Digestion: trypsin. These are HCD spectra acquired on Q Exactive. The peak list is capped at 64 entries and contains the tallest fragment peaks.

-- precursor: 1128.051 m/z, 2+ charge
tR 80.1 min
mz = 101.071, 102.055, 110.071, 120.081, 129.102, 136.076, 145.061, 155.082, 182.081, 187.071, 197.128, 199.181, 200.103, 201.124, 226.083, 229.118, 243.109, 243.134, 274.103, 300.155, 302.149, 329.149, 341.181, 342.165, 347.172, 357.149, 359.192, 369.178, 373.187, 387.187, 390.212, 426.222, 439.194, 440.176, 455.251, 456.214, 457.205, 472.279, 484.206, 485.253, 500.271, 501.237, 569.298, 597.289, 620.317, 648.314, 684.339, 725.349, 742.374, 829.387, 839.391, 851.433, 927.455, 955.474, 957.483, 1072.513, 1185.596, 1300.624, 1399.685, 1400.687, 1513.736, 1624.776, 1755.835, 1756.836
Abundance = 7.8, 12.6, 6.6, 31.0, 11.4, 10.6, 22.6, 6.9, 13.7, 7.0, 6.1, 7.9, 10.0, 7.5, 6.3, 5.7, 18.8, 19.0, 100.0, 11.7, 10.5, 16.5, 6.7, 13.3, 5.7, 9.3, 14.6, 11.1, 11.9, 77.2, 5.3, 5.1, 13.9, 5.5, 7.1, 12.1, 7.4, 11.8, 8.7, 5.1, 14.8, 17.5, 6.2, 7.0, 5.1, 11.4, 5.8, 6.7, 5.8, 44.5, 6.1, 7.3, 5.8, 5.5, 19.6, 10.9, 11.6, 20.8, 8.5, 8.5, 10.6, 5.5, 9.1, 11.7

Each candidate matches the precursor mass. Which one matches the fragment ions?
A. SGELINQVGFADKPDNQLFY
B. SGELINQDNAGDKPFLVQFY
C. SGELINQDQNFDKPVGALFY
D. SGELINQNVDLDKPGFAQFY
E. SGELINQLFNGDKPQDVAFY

The answer is D. Matched b and y ions stand at 10 for A, 10 for B, 9 for C, 16 for D and 11 for E.

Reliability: 99%
Fragment assignments: 274.103 -> b3; 387.187 -> b4; 829.387 -> y7; 120.081 -> imm. F; 145.061 -> b2; 1300.624 -> y11; 957.483 -> y8; 243.134 -> EL internal; 243.109 -> NQ internal; 329.149 -> y2; 500.271 -> b5; 359.192 -> a4; 439.194 -> y3-H2O; 182.081 -> y1; 102.055 -> imm. E; 373.187 -> PGFA internal; 472.279 -> a5; 1756.836 -> y15 13C; 300.155 -> GEL internal; 1185.596 -> y10; 648.314 -> PGFAQF internal; 369.178 -> b4-H2O; 1072.513 -> y9; 1513.736 -> y13; 136.076 -> imm. Y; 302.149 -> PGF internal; 200.103 -> AQ internal; 357.149 -> NQN internal; 1755.835 -> y15; 1400.687 -> y12 13C; 1399.685 -> y12; 101.071 -> imm. Q; 201.124 -> DL-CO internal; 457.205 -> y3; 597.289 -> b6-NH3; 187.071 -> GE internal; 155.082 -> PG internal; 341.181 -> DKP internal; 725.349 -> b7-NH3; 839.391 -> b8-NH3; 742.374 -> b7; 229.118 -> DL internal; 347.172 -> FAQ internal; 1624.776 -> y14-NH3